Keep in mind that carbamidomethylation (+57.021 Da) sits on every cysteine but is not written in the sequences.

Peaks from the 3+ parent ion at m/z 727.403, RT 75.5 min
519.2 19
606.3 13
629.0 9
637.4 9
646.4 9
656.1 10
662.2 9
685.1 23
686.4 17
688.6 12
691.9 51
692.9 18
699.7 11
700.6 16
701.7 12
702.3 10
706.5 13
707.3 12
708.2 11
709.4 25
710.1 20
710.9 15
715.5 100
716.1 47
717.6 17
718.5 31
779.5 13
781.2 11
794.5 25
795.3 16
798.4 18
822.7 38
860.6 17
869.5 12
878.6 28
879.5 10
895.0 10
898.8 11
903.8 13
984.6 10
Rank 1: LVVLPLYPQYSISTSGSSIR
Conf.: good
Mods: none
Elemental formula: C100H162N24O30
Backbone bonds with an ion: 8 of 19
Order not shown by the fragments: L1-V2, V3-L4, P5-Y7, P8-S11, S13-T14, G16-S17, S18-R20
Ions assigned: y5 (519.2), y6 (606.3), b11++ (637.4), y13++ (691.9), y8 (794.5), b7 (798.4), b15-H2O++ (822.7), y16++ (878.6), b17++ (903.8), y18++ (984.6)

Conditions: The digestion used trypsin. Fragmentation type: CID. The fragment scans are low resolution (about ±0.5 m/z).